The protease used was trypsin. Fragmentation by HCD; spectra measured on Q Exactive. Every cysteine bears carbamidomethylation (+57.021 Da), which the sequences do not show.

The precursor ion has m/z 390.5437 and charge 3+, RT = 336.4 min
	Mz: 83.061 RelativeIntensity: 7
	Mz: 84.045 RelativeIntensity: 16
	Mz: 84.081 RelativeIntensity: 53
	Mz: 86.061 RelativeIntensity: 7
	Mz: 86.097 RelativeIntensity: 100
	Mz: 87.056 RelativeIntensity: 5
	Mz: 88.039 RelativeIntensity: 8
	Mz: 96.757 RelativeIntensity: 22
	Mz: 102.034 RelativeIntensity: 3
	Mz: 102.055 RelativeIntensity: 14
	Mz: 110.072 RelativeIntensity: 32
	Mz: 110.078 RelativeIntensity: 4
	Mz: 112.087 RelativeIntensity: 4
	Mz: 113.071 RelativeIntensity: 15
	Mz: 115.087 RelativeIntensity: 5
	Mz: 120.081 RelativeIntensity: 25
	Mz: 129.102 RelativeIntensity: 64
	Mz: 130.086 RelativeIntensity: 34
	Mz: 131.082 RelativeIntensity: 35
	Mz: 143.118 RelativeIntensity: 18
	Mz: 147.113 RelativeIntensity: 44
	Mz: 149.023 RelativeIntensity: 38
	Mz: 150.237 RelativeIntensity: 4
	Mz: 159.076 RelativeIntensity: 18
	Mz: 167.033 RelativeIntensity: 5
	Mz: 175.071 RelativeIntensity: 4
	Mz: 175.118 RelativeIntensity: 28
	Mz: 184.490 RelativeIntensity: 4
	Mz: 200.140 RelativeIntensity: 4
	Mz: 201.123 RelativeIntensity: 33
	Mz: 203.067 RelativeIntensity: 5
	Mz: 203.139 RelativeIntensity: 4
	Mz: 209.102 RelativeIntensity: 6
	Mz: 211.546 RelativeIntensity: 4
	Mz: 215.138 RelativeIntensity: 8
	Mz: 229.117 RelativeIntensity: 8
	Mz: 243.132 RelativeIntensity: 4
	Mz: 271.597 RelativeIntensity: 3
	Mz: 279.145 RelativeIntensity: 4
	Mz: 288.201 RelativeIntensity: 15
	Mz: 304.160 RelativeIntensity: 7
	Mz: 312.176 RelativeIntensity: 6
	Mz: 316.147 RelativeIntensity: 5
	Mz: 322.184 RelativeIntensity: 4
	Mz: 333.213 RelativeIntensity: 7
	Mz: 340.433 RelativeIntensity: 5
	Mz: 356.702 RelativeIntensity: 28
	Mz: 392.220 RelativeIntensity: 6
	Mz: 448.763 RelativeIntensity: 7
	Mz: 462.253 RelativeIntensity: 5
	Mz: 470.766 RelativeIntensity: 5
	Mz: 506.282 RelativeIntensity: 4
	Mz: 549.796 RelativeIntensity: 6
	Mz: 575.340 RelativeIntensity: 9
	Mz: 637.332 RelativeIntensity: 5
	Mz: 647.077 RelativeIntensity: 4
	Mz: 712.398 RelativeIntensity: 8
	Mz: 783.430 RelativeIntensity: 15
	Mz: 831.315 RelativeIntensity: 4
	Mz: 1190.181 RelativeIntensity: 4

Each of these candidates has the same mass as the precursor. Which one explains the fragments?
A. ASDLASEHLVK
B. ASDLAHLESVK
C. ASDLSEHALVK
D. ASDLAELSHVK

Best fit: B
Looking at matched b and y ions, we get 9 for A, 12 for B, 7 for C and 9 for D.

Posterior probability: 99%
Peaks accounted for:
mz,ion
84.045,imm. E-H2O
84.081,imm. K-NH3
86.097,imm. L/I
88.039,imm. D
102.055,imm. E
110.072,imm. H
129.102,y1-H2O
130.086,y1-NH3
131.082,a2
147.113,y1
159.076,b2
175.071,int(SD-CO)
201.123,int(DL-CO)
203.067,int(SD)
209.102,int(AH)
215.138,int(LE-CO)
229.117,int(DL)
243.132,int(LE)
316.147,int(SDL)
322.184,int(LAH)
333.213,y3
356.702,y6 2+
392.220,y7 2+
448.763,y8 2+
462.253,y4
506.282,y9 2+
549.796,y10 2+
575.340,y5
712.398,y6
783.430,y7